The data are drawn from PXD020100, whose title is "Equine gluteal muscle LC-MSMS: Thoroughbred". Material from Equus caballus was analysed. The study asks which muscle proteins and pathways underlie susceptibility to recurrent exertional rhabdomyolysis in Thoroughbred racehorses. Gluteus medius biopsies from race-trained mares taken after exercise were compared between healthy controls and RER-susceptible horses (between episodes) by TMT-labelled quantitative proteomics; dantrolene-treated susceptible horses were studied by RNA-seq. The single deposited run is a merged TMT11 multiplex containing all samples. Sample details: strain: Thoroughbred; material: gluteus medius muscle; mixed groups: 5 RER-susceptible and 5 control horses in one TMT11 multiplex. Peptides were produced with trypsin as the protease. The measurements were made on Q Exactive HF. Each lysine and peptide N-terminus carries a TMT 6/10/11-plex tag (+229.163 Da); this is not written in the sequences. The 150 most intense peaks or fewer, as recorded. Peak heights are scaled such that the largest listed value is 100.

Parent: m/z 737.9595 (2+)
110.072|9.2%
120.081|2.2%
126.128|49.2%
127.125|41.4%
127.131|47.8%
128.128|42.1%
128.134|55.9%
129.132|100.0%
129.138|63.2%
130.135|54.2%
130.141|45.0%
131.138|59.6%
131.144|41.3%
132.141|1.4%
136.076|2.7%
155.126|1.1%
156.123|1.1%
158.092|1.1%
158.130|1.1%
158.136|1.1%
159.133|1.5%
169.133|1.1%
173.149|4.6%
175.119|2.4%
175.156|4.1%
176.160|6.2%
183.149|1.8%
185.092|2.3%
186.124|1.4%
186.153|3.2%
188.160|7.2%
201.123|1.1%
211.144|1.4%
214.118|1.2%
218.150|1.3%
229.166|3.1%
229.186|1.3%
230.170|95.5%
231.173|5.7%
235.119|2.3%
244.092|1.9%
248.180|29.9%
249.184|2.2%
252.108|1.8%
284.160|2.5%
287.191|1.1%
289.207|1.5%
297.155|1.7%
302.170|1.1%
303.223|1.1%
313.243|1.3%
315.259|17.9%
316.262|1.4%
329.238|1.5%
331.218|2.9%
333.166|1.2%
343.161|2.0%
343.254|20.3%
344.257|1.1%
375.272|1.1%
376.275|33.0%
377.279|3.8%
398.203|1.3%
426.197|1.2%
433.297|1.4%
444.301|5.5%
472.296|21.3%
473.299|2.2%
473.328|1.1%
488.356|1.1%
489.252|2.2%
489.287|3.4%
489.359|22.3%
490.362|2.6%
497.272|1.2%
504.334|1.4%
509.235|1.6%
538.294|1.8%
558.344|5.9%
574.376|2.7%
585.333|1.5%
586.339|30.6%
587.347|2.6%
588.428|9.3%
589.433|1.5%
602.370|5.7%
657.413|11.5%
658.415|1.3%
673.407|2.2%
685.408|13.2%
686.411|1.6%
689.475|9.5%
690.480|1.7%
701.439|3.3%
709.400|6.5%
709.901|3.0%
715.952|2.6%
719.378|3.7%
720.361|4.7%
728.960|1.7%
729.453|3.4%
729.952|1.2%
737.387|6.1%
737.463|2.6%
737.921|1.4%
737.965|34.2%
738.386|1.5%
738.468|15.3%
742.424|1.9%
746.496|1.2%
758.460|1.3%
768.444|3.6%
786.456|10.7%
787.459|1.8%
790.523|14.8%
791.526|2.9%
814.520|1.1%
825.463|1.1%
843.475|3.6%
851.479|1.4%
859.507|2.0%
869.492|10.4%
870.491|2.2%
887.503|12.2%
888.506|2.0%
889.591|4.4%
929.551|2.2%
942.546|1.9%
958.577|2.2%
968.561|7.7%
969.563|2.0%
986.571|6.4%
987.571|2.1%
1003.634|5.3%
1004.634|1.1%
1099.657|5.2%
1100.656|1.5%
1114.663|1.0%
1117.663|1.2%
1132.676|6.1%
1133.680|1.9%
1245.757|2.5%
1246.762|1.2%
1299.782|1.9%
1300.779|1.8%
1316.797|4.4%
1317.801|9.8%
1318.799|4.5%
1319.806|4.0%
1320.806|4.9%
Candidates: {"IENVTTVLK": "very high, 99%"}
Modified residues: only the fixed ones
Theoretical neutral mass: 1473.9172 Da
Error: -8.7 ppm
Intensity explained: 83%
Bonds covered: 8 of 8
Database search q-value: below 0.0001
Neutral mass: 1473.904 Da
Assignments:
126.13 → reporter ion
127.13 → reporter ion
127.13 → reporter ion
128.13 → reporter ion
128.13 → reporter ion
129.13 → reporter ion
129.14 → reporter ion
130.14 → reporter ion
130.14 → reporter ion
131.14 → reporter ion
131.14 → reporter ion
132.14 → reporter ion M+1
186.12 → internal NV-28
201.12 → internal VT
214.12 → internal NV
230.17 → tag ion
231.17 → tag ion M+1
244.09 → internal EN
284.16 → internal VTT-18
302.17 → internal VTT
315.26 → a1
316.26 → a1 M+1
343.16 → internal ENV
343.25 → b1
344.26 → b1 M+1
376.28 → y1
377.28 → y1 M+1
444.30 → a2
472.30 → b2
473.30 → b2 M+1
489.36 → y2
490.36 → y2 M+1
558.34 → a3
586.34 → b3
587.35 → b3 M+1
588.43 → y3
589.43 → y3 M+1
657.41 → a4
658.42 → a4 M+1
685.41 → b4
686.41 → b4 M+1
689.48 → y4
690.48 → y4 M+1
728.96 → parent-18(2+)
729.45 → parent-17(2+)
729.95 → parent-17(2+) M+1
737.97 → parent(2+)
738.47 → parent(2+) M+1
758.46 → a5
768.44 → b5-18
786.46 → b5
787.46 → b5 M+1
790.52 → y5
791.53 → y5 M+1
859.51 → a6
869.49 → b6-18
870.49 → b6-18 M+1
887.50 → b6
888.51 → b6 M+1
889.59 → y6
958.58 → a7
968.56 → b7-18
969.56 → b7-18 M+1
986.57 → b7
987.57 → b7 M+1
1003.63 → y7
1004.63 → y7 M+1
1099.66 → b8
1100.66 → b8 M+1
1114.66 → y8-18
1132.68 → y8
1133.68 → y8 M+1